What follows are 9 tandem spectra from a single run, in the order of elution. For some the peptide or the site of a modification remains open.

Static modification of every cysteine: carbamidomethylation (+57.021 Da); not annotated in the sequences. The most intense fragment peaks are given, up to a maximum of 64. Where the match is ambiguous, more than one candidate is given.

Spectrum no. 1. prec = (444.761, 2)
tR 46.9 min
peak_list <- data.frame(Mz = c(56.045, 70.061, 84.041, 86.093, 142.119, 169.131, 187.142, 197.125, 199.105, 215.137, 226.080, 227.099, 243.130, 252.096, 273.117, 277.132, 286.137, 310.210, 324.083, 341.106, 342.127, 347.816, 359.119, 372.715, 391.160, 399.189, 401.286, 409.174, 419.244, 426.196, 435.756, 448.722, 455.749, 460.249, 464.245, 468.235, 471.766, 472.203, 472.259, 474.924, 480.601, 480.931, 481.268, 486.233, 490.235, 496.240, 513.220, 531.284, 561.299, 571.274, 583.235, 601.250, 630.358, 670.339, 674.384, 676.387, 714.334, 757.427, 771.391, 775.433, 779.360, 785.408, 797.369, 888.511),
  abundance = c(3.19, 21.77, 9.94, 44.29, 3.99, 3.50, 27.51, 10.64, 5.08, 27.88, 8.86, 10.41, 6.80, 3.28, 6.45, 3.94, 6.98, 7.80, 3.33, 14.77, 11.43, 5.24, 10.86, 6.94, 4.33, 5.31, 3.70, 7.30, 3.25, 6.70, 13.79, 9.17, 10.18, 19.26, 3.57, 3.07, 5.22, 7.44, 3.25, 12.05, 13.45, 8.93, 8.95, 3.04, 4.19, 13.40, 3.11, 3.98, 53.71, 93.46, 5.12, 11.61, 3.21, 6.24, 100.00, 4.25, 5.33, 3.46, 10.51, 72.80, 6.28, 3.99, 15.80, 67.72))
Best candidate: ITLTGIDR [75%]
Ion assignments: a2 (187.142) | b2-H2O (197.125) | b2 (215.137) | y2-NH3 (273.117) | b3-H2O (310.210) | prec-H2O^2 (435.756) | y4 (460.249) | y5 (561.299) | y6 (674.384) | y7-H2O (757.427) | y7 (775.433) | prec (888.511)

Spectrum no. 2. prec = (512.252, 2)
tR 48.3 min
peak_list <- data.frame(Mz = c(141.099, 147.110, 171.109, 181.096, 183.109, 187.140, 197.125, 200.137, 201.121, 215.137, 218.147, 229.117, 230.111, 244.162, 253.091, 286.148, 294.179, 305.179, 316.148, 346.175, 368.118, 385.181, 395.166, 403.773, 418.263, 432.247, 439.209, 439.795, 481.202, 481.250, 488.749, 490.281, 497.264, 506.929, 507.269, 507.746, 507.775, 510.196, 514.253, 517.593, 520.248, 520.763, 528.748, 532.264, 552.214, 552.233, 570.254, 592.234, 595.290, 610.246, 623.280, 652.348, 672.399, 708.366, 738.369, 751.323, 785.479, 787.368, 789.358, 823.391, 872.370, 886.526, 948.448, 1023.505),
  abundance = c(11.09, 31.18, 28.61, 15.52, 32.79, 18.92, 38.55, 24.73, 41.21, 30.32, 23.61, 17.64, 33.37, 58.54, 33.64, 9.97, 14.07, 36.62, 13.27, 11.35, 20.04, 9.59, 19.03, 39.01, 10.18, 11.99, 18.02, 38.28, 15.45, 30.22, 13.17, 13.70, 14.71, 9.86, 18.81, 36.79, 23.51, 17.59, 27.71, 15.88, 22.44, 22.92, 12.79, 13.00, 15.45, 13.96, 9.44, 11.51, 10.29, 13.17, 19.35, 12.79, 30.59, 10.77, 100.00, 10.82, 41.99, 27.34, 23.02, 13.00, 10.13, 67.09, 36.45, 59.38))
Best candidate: no reliable match

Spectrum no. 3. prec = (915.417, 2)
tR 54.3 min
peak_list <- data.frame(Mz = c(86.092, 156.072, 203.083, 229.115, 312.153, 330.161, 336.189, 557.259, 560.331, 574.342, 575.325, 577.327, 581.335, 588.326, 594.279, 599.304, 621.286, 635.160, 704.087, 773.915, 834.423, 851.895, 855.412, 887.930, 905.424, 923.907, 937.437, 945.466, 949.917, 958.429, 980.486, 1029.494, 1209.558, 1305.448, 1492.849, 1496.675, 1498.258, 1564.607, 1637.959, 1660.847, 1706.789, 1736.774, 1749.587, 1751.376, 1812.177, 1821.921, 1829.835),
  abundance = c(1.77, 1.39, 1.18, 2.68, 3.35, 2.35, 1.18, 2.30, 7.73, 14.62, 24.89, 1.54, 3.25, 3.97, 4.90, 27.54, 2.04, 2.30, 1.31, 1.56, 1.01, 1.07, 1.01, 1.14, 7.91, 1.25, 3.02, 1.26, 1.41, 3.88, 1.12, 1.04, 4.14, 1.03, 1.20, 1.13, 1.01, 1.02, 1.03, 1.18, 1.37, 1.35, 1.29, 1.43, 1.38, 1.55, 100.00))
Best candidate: KSVEIAMMEMDSESSR [60%]
Ion assignments: none

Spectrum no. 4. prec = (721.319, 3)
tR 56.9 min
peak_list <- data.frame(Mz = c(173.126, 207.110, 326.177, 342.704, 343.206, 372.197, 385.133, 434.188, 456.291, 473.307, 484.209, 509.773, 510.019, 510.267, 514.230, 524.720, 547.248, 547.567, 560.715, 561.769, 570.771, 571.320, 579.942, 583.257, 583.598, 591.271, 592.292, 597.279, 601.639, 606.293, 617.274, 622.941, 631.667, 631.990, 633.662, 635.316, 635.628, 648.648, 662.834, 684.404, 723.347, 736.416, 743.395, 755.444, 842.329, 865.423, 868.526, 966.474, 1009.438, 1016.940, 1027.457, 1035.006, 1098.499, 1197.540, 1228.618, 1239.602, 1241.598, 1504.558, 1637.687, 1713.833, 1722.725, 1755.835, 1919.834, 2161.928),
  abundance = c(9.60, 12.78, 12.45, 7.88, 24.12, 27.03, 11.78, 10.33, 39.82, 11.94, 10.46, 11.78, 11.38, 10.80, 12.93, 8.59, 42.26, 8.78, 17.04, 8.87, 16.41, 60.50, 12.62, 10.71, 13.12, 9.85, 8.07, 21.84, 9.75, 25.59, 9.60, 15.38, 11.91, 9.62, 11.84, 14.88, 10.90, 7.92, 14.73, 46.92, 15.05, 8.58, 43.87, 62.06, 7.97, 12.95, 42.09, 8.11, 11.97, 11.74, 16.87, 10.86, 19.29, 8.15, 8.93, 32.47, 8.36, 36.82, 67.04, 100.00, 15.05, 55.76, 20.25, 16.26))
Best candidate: EMVAGGKMSEDMFNEIMSR [25%]
Ion assignments: y8^2 (514.230) | y5 (635.316) | y18^2 (1016.940) | y8 (1027.457) | prec (2161.928)

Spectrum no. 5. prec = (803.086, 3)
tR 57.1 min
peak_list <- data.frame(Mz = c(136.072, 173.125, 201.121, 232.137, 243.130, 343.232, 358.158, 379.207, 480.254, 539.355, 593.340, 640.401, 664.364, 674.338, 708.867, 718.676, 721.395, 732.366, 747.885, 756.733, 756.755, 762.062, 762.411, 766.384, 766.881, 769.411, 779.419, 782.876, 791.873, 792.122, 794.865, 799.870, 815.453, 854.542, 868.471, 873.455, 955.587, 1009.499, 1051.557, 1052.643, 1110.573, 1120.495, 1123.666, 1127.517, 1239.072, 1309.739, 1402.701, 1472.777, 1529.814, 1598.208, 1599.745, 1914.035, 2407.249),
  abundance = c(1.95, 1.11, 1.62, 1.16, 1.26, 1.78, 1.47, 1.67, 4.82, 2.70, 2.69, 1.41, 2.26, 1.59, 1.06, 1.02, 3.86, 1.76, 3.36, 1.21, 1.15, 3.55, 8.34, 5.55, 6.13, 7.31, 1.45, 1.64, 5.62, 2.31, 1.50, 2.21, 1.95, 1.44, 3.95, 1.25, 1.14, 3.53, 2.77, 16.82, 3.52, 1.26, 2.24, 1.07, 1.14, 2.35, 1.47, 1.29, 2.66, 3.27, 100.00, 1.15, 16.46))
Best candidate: IEGELLNGMVADFVTVKREMR [25%] or GPYASTSNLNISLAGAGTIKDTGAK [10%]
More than one sequence is compatible with the scan.
Ion assignments under the best match: b2 (243.130) | b7 (769.411) | b19^2 (1051.557) | prec (2407.249)

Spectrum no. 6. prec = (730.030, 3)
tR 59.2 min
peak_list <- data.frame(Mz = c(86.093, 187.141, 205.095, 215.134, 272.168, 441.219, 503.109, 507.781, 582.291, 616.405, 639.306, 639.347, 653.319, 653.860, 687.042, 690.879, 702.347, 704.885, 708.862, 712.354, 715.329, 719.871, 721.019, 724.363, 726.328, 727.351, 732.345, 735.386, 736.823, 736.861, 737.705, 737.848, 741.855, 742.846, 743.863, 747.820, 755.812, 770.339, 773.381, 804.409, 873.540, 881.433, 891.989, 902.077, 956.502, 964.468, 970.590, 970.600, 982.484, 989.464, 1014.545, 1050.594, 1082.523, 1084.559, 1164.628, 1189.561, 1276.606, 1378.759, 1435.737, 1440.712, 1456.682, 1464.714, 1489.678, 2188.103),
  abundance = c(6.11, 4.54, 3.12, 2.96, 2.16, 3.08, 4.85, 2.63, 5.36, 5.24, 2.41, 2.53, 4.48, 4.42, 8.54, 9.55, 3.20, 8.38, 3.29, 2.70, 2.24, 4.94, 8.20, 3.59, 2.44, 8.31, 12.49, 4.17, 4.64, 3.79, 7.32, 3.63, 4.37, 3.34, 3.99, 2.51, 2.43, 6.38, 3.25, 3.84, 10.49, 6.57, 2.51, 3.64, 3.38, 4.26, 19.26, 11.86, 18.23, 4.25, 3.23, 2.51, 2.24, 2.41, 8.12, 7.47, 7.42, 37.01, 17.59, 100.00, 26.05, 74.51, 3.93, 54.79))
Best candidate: no peptide assigned

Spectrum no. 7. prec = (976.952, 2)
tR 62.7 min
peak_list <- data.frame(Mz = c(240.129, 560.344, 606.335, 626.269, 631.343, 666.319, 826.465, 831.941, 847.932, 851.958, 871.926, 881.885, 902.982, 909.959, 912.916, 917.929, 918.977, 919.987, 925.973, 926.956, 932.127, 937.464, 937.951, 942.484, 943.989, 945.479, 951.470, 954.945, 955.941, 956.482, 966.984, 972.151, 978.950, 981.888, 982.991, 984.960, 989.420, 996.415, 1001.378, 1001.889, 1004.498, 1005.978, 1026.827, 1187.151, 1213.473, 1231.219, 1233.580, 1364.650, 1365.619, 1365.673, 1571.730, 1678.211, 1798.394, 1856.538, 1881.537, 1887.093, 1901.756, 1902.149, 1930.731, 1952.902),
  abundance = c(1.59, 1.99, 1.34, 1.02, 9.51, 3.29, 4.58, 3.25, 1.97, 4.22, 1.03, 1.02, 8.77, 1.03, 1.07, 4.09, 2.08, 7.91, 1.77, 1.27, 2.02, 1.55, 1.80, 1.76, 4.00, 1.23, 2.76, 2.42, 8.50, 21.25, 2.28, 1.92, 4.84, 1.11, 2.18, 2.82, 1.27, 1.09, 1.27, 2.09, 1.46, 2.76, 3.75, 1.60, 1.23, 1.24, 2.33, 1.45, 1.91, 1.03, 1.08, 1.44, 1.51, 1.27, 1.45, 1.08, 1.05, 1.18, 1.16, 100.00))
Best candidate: VSSSDIMGSLSMEDEPIR [60%]
Ion assignments: y11 (1233.580) | prec (1952.902)

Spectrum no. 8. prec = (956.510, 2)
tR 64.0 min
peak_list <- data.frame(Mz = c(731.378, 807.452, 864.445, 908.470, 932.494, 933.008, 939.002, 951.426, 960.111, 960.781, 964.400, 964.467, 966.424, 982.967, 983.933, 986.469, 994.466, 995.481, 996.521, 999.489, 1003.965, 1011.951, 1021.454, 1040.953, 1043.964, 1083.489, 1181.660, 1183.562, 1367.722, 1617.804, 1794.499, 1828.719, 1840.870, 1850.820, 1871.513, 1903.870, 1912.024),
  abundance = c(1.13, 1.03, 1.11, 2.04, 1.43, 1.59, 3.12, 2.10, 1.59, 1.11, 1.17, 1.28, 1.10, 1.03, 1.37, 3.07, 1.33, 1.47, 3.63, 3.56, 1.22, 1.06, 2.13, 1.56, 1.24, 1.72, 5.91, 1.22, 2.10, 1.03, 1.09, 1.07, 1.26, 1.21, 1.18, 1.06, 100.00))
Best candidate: IFNGLGEPIDNGPQLLSK [60%]
Ion assignments: b7 (731.378) | y11 (1181.660) | y13 (1367.722) | prec (1912.024)

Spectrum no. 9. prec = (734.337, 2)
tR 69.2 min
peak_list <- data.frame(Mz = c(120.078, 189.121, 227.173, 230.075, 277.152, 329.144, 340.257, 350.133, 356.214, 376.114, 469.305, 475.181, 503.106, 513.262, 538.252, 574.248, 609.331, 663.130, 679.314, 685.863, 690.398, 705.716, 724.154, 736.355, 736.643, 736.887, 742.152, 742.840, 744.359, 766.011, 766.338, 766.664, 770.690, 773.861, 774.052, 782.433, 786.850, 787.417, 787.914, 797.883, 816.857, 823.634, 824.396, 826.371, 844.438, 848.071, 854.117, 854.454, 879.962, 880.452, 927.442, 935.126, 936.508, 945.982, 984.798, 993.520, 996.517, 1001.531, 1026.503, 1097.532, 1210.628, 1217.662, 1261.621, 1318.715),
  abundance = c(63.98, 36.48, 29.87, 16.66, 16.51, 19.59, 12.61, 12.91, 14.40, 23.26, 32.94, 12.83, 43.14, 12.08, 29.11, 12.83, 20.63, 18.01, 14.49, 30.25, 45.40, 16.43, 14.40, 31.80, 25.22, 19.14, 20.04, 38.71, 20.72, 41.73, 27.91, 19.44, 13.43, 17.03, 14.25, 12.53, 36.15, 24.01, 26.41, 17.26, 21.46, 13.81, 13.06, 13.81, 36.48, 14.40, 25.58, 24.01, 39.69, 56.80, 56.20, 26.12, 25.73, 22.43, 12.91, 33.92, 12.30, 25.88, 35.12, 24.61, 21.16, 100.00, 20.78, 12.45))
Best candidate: MSNIVSEMINSDK [60%]
Ion assignments: none

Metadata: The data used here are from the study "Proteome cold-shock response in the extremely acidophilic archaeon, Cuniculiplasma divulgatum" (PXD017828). Sample origin: Cuniculiplasma divulgatum. Cells bead-beaten in ammonium bicarbonate with protease inhibitors; RapiGest denaturation, DTT/iodoacetamide, overnight trypsin digestion; glycophosphorylase B standard spiked; nanoACQUITY UPLC with SYNAPT G2-Si label-free quantification. Sample conditions: strain: S5 (JCM 30642T); material: cells; medium: modified DSMZ medium 88. The proteins were cleaved with trypsin.